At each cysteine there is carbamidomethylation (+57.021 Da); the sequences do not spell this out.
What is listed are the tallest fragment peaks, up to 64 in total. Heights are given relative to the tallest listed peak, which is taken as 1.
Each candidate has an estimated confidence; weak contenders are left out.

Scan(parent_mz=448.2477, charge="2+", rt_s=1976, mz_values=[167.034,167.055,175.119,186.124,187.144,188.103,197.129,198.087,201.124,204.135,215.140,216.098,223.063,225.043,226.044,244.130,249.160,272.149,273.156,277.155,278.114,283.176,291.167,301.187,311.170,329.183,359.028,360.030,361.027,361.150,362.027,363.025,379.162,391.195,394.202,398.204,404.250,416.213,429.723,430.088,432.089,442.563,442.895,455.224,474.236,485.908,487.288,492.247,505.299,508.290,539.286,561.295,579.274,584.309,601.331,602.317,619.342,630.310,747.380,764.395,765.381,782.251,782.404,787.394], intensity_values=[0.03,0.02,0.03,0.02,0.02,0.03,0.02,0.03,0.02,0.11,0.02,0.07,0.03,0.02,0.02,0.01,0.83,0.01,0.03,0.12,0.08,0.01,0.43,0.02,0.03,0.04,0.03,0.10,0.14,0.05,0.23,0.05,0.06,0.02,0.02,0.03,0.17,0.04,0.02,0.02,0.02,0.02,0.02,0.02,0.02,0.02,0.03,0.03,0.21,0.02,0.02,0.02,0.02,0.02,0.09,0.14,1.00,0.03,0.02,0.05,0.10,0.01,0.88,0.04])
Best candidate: IYNTLSGK
Confidence: 99%
Cleavages seen: 6 of 7
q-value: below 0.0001
Fragment matches:
* 186.12 = y2-H2O+
* 187.14 = int(TL-CO)
* 188.10 = int(NT-CO)
* 197.13 = int(TL-H2O)
* 198.09 = int(NT-H2O)
* 201.12 = int(LS)
* 204.14 = y2+
* 215.14 = int(TL)
* 216.10 = int(NT)
* 249.16 = a2+
* 273.16 = y3-H2O+
* 277.16 = b2+
* 278.11 = int(YN)
* 291.17 = y3+
* 311.17 = int(NTL-H2O)
* 329.18 = int(NTL)
* 361.15 = int(YNT-H2O)
* 379.16 = int(YNT)
* 391.20 = b3+
* 404.25 = y4+
* 416.21 = int(NTLS)
* 474.24 = b4-H2O+
* 487.29 = y5-H2O+
* 492.25 = b4+
* 505.30 = y5+
* 601.33 = y6-H2O+
* 602.32 = y6-NH3+
* 619.34 = y6+
* 764.40 = y7-H2O+
* 765.38 = y7-NH3+
* 782.40 = y7+

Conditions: Material from Aquifex aeolicus was analysed. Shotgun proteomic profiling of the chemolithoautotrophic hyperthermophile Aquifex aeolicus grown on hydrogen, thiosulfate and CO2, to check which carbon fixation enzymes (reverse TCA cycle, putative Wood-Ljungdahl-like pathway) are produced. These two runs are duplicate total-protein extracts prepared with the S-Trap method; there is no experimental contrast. The sample: strain: VF5; material: cells; medium: SME mineral medium with H2/CO2 and thiosulfate; time: late exponential phase; extract: soluble fraction. Proteolysis was carried out with trypsin. Instrument = Q Exactive; fragmentation = HCD.